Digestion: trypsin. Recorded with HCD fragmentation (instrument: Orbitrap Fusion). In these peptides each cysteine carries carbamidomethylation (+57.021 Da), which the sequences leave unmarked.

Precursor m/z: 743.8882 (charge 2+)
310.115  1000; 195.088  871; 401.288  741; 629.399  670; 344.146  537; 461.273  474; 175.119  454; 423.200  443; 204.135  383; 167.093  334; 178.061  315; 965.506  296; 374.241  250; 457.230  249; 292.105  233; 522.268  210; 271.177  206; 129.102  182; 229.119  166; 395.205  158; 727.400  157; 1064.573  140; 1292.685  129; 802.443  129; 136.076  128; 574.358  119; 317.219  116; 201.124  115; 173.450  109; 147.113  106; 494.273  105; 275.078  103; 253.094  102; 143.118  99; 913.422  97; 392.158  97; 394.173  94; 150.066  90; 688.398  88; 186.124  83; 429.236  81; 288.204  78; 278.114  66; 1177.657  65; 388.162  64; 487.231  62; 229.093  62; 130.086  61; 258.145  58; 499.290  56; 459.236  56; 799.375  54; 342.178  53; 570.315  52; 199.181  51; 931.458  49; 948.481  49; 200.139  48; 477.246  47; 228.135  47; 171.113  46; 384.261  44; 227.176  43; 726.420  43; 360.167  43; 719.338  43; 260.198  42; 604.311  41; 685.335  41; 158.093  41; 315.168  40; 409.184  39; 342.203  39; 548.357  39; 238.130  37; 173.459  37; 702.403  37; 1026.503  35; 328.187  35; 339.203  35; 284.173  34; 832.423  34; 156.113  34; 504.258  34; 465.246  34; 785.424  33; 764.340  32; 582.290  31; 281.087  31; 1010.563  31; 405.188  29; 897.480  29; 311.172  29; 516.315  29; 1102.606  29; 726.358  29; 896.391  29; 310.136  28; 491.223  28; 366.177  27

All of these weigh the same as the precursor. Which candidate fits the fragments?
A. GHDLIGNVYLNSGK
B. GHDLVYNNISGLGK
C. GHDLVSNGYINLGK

B, namely GHDLVYNNISGLGK. The b and y ions that match come to 8 for A, 20 for B and 11 for C.

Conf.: 0.99
Fragment matches: 129.102 y1-H2O, 130.086 y1-NH3, 136.076 immonium Y, 143.118 GL-CO internal, 147.113 y1, 167.093 a2, 171.113 GL internal, 186.124 y2-H2O, 195.088 b2, 200.139 NI-CO internal, 201.124 IS internal, 204.135 y2, 228.135 NI internal, 229.093 NN internal, 229.119 DL internal, 253.094 HD internal, 258.145 ISG internal, 278.114 YN internal, 292.105 b3-H2O, 310.115 b3, 315.168 NIS internal, 317.219 y3, 328.187 DLV internal, 342.178 NNI internal, 366.177 HDL internal, 374.241 y4, 392.158 YNN internal, 395.205 a4, 405.188 b4-H2O, 423.200 b4, 461.273 y5, 465.246 HDLV internal, 491.223 VYNN internal, 494.273 a5, 504.258 b5-H2O, 522.268 b5, 574.358 y6, 685.335 b6, 688.398 y7, 785.424 y8-NH3, 799.375 b7, 802.443 y8, 896.391 b8-NH3, 913.422 b8, 948.481 y9-NH3, 965.506 y9, 1026.503 b9, 1064.573 y10, 1177.657 y11, 1292.685 y12